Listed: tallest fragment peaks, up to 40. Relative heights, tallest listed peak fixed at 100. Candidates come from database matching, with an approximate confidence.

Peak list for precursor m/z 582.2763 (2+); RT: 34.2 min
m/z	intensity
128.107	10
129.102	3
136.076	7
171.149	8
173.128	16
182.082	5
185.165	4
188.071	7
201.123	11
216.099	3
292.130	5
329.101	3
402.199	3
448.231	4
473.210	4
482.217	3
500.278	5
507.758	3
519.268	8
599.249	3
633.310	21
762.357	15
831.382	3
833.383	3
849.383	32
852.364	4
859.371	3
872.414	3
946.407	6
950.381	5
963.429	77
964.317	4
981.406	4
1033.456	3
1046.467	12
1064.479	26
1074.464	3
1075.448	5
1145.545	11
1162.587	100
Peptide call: VTNSENARSW (confidence 0.99)
Modified residues: none
Chemical formula: C48H74N16O18
Precursor error: +1.2 ppm
Intensity explained: 56%
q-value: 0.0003
Precursor neutral mass: 1162.538 Da
Order not fixed by the main ion series: S9-W10
Annotated peaks: 292.130 [y2], 448.231 [y3], 519.268 [y4], 633.310 [y5], 762.357 [y6], 849.383 [y7], 963.429 [y8], 482.217 [y8^2+], 1064.479 [y9], 201.123 [b2], 402.199 [b4], 872.414 [b8], 831.382 [y7-H2O], 946.407 [y8-NH3], 473.210 [y8-H2O^2+], 1046.467 [y9-H2O], 173.128 [a2], 216.099 [TN internal]

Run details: Taxonomy: Homo sapiens. Measurement was carried out with no protease digestion. Instrument of acquisition: Orbitrap Ascend.